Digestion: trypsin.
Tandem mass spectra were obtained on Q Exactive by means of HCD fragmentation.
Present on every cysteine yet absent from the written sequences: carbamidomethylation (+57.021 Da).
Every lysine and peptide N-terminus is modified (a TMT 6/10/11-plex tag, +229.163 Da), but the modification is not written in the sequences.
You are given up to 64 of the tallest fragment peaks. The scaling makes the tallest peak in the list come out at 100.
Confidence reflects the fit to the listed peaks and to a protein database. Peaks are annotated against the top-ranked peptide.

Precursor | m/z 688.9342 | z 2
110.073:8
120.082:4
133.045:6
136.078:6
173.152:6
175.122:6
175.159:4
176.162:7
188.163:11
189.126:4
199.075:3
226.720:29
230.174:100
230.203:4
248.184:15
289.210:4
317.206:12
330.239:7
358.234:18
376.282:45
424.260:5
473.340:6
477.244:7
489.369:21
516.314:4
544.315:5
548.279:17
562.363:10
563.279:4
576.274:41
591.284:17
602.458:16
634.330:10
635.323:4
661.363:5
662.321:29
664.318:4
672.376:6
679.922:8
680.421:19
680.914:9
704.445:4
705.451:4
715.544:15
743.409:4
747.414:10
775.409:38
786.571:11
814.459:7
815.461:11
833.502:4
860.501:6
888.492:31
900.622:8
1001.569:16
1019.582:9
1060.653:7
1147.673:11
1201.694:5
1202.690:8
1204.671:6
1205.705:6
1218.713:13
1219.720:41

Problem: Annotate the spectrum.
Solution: y1 +K 376.282; y2 +L 489.369; y3 +L 602.458; y4 +L 715.544; y5 +A 786.571; y6 +N 900.622; y7 +C 1060.653; b1 +S 317.206; b2 +C 477.244; b3 +N 591.284; b4 +A 662.321; b5 +L 775.409; b6 +L 888.492; b7 +L 1001.569; a1 289.210; a4 634.330; a5 747.414; a6 860.501; p-H2O++ 679.922; p-NH3++ 680.421; Imm-C(cam) 133.045; tag ion 230.174; a4 M+1 635.323; p-NH3++ M+1 680.914

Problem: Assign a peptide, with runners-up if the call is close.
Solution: SCNALLLK
Est. probability: 99%
Likely also present: QWQAAWK/2 at m/z 688.41, with b2 544.315; y2 562.363; b3 672.376; y4 704.445; b4 743.409; b5 814.459